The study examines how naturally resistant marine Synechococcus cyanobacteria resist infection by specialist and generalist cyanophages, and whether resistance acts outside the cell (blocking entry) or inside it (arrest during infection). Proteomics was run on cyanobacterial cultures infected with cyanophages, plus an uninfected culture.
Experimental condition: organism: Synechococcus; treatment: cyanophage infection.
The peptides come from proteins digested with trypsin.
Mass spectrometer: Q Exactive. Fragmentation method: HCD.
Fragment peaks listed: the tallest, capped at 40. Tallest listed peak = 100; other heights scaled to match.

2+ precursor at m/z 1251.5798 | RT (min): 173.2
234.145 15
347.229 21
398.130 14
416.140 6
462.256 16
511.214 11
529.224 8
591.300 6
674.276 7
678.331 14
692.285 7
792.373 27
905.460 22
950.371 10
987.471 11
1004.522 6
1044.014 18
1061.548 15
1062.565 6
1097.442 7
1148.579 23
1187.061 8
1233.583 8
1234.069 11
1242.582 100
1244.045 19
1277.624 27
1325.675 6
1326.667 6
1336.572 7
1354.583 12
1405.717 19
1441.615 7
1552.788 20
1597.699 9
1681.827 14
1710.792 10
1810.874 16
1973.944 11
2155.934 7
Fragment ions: no ion series assigned
Assignment: unknown
Precursor neutral mass: 2501.145 Da